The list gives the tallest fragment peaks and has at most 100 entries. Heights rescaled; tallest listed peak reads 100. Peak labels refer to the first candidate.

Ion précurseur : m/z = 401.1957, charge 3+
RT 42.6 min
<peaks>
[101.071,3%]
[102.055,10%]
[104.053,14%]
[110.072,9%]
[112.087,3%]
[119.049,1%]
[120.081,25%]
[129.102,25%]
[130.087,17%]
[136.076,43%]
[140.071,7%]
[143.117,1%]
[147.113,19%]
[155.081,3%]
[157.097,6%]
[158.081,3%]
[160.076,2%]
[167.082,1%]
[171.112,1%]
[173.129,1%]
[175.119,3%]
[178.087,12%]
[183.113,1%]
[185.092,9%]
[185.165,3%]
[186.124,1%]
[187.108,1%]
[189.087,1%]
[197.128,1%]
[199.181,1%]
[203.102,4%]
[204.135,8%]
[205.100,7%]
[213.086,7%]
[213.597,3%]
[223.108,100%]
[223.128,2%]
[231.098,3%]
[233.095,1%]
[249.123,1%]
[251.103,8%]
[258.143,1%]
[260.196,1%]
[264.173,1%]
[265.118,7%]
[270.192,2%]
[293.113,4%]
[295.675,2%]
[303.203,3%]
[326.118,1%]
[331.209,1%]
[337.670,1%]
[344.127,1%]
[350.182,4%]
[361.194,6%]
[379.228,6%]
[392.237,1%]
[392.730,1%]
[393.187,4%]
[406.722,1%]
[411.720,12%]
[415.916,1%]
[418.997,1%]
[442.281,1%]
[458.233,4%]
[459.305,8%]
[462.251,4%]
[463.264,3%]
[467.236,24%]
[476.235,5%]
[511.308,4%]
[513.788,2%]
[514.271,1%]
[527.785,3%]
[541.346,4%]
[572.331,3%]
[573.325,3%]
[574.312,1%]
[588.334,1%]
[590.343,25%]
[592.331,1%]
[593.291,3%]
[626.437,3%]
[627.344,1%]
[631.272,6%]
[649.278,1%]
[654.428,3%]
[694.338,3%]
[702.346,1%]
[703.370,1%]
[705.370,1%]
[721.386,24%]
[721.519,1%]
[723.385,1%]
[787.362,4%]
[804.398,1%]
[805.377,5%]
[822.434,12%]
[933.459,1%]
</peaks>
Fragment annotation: y1 +K (147.113), y2 +G (204.135), y3 +V (303.203), y4 +R (459.305), y5 +M (590.343), y5^2+ (295.675), y6 +M (721.386), y6^2+ (361.194), y7 +T (822.434), y7^2+ (411.720), b2 +SY (251.103), y1-18 (129.102), y1-17 (130.087), y2-18 (186.124), y2-17 (187.108), y4-17 (442.281), y8-18 (933.459), y8-18^2+ (467.236), b2-18 (233.095), a2 (223.108), int. VG (157.097), int. ET-28 (203.102), int. ET-18 (213.086), int. ET (231.098), int. YE-28 (265.118), int. YE (293.113), imm E (102.055), imm M (104.053), imm R-17 (112.087), imm Y (136.076)
Match: SYETMMRVGK [99%]
Modifications: none; Molecular formula: C50H84N14O16S2; Calculated mass: 1200.5631 Da; Backbone bonds with an ion: 8 of 9; From protein: Receptor expression-enhancing protein 2 (Reep2, Q8VCD6); Measured neutral mass: 1200.565 Da

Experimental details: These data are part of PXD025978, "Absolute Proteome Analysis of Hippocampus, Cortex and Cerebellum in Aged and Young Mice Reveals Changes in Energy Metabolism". The origin of the sample is Mus musculus. Recorded for this sample: strain: C57BL/10J; extract: SDS lysate, MED FASP LysC and trypsin digest. Protein cleavage by trypsin. Fragmentation: HCD; instrument: Q Exactive HF.